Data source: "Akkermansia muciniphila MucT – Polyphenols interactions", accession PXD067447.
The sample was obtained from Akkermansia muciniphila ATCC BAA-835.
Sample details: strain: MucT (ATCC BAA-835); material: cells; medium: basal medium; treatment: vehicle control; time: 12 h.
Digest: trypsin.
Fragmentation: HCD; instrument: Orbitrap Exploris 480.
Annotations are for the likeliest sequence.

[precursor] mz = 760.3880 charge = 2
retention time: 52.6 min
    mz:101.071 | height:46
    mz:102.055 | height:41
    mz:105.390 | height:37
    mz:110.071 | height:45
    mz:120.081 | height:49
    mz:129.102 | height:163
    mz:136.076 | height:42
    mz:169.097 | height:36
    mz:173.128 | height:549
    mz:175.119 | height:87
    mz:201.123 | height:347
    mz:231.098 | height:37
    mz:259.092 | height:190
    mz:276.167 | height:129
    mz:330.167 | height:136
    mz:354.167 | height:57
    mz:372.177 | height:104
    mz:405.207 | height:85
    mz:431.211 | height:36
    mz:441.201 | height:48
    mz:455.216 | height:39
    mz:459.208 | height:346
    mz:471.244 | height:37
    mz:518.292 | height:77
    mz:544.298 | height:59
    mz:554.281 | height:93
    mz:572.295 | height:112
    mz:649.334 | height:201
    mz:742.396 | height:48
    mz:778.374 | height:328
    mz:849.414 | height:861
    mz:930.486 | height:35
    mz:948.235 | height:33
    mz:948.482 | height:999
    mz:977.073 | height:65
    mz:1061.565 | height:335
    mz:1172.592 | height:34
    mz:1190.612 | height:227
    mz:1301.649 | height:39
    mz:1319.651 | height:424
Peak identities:
175.119: y1 +R
276.167: y2 +T
405.207: y3 +E
518.292: y4 +L
649.334: y5 +M
778.374: y6 +E
849.414: y7 +A
948.482: y8 +V
1061.565: y9 +I
1190.612: y10 +E
1319.651: y11 +E
201.123: b2 +TV
330.167: b3 +E
459.208: b4 +E
572.295: b5 +I
742.396: b7 +VA
1172.592: y10-H2O
1301.649: y11-H2O
441.201: b4-H2O
554.281: b5-H2O
173.128: a2
431.211: a4
544.298: a5
231.098: int. ET
259.092: int. EE
354.167: int. EEI-H2O
372.177: int. EEI
471.244: int. VEEI
102.055: imm(E)
Peptide candidates: {"TVEEIVAEMLETR": "99%"}
Modified residues: none; Monoisotopic mass: 1518.7600 Da; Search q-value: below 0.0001; From protein: Sulfate adenylyltransferase subunit 2 (cysD, B2URN8); Protein positions: 265-277; Order not shown by the fragments: T1-V2